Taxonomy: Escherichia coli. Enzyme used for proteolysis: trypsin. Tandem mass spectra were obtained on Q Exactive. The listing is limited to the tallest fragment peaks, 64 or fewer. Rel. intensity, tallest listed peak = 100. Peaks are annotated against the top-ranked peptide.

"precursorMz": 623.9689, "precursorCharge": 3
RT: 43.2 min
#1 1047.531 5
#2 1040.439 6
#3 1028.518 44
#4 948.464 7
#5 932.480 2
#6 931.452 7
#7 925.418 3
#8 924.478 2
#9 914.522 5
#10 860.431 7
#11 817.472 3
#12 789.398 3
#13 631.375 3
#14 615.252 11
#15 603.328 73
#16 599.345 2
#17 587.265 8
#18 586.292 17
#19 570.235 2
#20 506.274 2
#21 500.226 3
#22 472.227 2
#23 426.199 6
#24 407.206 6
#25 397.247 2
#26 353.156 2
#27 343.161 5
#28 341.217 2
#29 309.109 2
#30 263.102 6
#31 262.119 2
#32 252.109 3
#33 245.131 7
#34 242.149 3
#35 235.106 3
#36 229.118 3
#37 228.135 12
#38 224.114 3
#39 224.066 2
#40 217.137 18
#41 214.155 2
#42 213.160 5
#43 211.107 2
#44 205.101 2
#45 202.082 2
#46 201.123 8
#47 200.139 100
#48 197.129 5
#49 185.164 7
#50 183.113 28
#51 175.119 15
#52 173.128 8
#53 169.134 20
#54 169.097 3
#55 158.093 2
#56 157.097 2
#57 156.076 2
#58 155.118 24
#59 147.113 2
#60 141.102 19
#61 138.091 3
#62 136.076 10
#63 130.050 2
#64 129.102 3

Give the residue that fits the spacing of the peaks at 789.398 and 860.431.
The residue mass of alanine (A) is 71.037, which matches the gap of 71.033.

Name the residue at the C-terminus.
R = arginine.

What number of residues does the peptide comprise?
Length: 17 residues.

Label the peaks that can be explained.
141.102 int(PA-28)
158.093 y1-17
169.097 int(PA)
169.134 int(PV-28)
173.128 int(VT-28)
175.119 y1
183.113 int(VT-18)
197.129 int(PV)
200.139 a2
201.123 int(VT)
211.107 b2-17
224.114 int(NH-28)
228.135 b2
229.118 int(ID)
235.106 int(DF-28)
245.131 y4-17^2
252.109 int(NH)
263.102 int(DF)
343.161 b3
353.156 int(TNH)
407.206 y3
426.199 int(PAAAD)
500.226 int(FTNH)
506.274 y4
603.328 y5
789.398 y7
860.431 y8
1028.518 y10

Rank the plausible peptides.
* NIDFTNHPAAADPVTMR - confident, 99%

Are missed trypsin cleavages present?
Missed cleavages: none.